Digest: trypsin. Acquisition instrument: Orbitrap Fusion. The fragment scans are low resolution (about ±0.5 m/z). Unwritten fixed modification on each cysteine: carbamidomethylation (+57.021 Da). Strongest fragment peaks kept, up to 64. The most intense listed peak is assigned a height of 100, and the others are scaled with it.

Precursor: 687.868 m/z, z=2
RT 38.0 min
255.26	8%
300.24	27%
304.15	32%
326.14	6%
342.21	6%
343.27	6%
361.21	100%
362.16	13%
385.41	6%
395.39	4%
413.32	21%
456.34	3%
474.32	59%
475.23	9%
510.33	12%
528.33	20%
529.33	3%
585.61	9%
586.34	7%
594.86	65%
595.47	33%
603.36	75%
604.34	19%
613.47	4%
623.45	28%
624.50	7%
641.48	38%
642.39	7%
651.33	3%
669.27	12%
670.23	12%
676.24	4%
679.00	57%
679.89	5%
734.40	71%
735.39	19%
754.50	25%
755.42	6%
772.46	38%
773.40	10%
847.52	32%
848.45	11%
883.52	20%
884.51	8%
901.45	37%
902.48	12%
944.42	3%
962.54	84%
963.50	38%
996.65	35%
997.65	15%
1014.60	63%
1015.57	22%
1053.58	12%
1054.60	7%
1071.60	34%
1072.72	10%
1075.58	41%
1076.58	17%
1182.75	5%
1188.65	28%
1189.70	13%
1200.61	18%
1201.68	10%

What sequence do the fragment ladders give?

Neutral precursor mass: 1373.721 Da, from m/z 687.868 at charge 2+.

y ladder, read from the C-terminal end, beginning with water plus a proton (19.018):
y2 304.15: +285.13 = tentatively E + R, or V + W, order unknown
y3 361.21: +57.06 = G
y4 474.32: +113.11 = L/I
y5 603.36: +129.04 = E
y6 734.40: +131.04 = M
y7 847.52: +113.12 = L/I
y8 962.54: +115.02 = D
y9 1075.58: +113.04 = L/I
y10 1188.65: +113.07 = L/I
From the last y ion to the whole peptide (MH+): 186.08 = tentatively W, or A + D, or E + G, or S + V, order unknown

b ions: N-terminus first, starting mass one proton (1.007):
b(n) 300.24: +299.23 = tentatively L/I + W, order unknown
b(n) 413.32: +113.08 = L/I
b(n) 528.33: +115.01 = D
b(n) 641.48: +113.15 = L/I
b(n) 772.46: +130.98 = M
b(n) 901.45: +128.99 = E
b(n) 1014.60: +113.15 = L/I
b(n) 1071.60: +57.00 = G
b(n) 1200.61: +129.01 = E
MH+ less water exceeds the last b ion by 156.11, corresponding to R

From these steps alone: [186.08 Da]LLDLMELGER. L stands for leucine or isoleucine, which have the same mass.

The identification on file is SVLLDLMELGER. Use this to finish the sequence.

The gap of 186.08 is SV, calculated 186.100.
Whole peptide: calculated 1373.722 Da, measured 1373.721.

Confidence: 0.99
Interpreted peaks: 304.15 y2, 361.21 y3, 474.32 y4, 603.36 y5, 734.40 y6, 847.52 y7, 962.54 y8, 1075.58 y9, 1188.65 y10, 594.86 y10^2, 300.24 b3, 413.32 b4, 528.33 b5, 641.48 b6, 772.46 b7, 901.45 b8, 1014.60 b9, 1071.60 b10, 1200.61 b11, 456.34 y4-18, 586.34 y5-17, 944.42 y8-18, 395.39 b4-18, 510.33 b5-18, 623.45 b6-18, 754.50 b7-18, 883.52 b8-18, 1053.58 b10-18, 1182.75 b11-18, 385.41 a4, 613.47 a6, 679.00 prec-18^2, 362.16 y3 iso1, 475.23 y4 iso1, 529.33 b5 iso1, 604.34 y5 iso1, 624.50 b6-18 iso1, 642.39 b6 iso1, 735.39 y6 iso1, 755.42 b7-18 iso1, 773.40 b7 iso1, 848.45 y7 iso1, 902.48 b8 iso1, 963.50 y8 iso1, 1015.57 b9 iso1, 1072.72 b10 iso1, 1076.58 y9 iso1, 1189.70 y10 iso1, 1201.68 b11 iso1